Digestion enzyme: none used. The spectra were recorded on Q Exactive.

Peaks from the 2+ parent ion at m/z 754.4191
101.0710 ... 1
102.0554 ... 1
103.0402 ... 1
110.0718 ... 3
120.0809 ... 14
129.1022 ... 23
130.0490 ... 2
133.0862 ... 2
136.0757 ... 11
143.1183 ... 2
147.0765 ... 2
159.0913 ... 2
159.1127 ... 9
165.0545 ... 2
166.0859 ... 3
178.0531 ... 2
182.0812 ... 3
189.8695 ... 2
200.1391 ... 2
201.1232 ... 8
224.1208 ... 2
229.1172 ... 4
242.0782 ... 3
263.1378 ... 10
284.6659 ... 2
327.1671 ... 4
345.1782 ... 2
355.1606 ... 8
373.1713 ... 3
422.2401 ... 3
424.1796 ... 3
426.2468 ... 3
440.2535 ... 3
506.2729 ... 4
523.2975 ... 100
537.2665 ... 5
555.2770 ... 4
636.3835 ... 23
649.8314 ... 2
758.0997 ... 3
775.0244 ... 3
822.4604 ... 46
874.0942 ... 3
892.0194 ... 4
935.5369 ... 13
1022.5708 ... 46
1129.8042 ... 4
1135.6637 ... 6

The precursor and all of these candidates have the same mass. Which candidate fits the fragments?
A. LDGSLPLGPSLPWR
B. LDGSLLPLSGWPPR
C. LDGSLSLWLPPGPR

LDGSLSLWLPPGPR, choice C. Matched b and y ions per candidate: 4 for A, 4 for B and 9 for C.

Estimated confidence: 99%
Matched peaks: 426.2468 (y4); 523.2975 (y5); 636.3835 (y6); 822.4604 (y7); 935.5369 (y8); 1022.5708 (y9); 1135.6637 (y10); 229.1172 (b2); 373.1713 (b4); 506.2729 (y5-NH3); 355.1606 (b4-H2O); 555.2770 (b6-H2O); 201.1232 (a2); 345.1782 (a4); 159.0913 (imm W)